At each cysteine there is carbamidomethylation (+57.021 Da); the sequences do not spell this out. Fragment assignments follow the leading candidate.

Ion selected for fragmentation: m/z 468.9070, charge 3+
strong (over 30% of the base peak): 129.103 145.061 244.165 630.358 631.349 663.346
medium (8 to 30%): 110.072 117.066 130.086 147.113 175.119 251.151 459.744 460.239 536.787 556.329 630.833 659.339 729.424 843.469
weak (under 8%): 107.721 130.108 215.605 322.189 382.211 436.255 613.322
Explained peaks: 147.113: y1, 244.165: y2, 630.358: y6, 729.424: y7, 843.469: y8, 536.787: y10²⁺, 630.833: y12²⁺, 659.339: y13²⁺, 145.061: b2, 129.103: y1-H2O, 130.086: y1-NH3, 613.322: y6-NH3, 117.066: a2, 130.108: y1-H2O iso1
Possible peptides:
  SGSTTQNVGNSKPK (confident)
Cleavages seen: 8 of 13; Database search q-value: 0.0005; From protein: Large ribosomal subunit protein bL27m (100113994, A0A7M7QW26); Taxon: Nasonia vitripennis

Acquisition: Source organism: Nasonia vitripennis. Enzyme: trypsin. Recorded on Q Exactive HF.